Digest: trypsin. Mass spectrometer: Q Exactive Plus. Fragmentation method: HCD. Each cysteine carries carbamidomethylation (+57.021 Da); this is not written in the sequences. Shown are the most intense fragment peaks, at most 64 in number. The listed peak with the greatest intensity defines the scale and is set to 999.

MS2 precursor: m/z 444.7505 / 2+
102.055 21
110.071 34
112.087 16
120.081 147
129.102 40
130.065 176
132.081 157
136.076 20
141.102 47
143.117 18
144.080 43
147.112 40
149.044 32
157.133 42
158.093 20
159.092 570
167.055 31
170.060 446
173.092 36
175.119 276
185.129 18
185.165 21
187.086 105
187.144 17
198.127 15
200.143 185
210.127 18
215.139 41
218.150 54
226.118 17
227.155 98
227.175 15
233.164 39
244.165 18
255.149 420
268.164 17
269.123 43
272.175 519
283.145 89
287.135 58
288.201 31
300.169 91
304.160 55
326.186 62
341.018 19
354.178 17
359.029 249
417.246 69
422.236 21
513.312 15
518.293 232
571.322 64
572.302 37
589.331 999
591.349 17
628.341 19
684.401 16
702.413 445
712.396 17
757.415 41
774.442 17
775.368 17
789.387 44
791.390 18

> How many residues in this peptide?
The peptide has 7 residues.

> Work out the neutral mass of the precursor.
887.486 Da, where the mass equals 2 times (m/z − 1.00728).

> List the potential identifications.
#1 WLISQNK [0.90]

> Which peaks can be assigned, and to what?
129.102 [y1-H2O], 147.112 [y1], 159.092 [imm. W], 227.175 [int LI], 272.175 [a2], 300.169 [b2], 571.322 [y5-H2O], 572.302 [y5-NH3], 589.331 [y5], 628.341 [b5], 684.401 [y6-H2O], 702.413 [y6]

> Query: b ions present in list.
b2 and b5.

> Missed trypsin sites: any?
Zero.

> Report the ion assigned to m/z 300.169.
m/z 300.169: b2, the first 2 residues (WL), charge 1+.